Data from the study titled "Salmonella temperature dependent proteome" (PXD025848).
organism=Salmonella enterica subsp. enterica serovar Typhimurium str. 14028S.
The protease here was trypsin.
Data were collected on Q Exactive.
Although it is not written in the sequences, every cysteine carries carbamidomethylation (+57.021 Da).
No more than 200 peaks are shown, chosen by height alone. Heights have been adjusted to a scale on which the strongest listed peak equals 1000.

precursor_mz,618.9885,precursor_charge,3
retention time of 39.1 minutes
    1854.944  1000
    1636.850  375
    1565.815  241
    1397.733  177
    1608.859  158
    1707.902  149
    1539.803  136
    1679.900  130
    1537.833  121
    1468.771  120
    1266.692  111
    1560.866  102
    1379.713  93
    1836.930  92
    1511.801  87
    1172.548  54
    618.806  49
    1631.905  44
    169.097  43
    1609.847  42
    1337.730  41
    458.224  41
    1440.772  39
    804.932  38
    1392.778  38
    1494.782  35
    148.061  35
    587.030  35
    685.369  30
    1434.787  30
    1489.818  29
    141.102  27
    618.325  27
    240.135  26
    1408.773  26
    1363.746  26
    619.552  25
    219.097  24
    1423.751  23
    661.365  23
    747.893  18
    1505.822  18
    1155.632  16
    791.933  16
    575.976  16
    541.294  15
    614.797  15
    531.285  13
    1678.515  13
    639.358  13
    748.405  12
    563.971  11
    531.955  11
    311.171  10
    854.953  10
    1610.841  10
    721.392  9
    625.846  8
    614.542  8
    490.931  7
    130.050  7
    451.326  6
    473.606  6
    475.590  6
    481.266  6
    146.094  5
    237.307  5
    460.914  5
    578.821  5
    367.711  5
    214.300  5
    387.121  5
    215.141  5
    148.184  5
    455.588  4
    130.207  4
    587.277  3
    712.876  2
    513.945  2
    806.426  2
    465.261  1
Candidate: RLTERPAQEGKMPAAAE
Match probability: 0.90
PTMs: none | Chemical formula: C77H131N25O26S | Explained intensity: 65% | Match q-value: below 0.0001
Fragment ions:
1854.94  precursor
1636.85  b15
1565.82  b14
1397.73  b12
1608.86  a15
1707.90  b16
1679.90  a16
1537.83  a14
1266.69  b11
1379.71  b12-H2O
458.22  y5
1494.78  b13
148.06  y1
240.14  internal PAA
219.10  y2
747.89  b13^2
541.29  b9^2
639.36  b5-NH3
311.17  internal PAAA
130.05  y1-H2O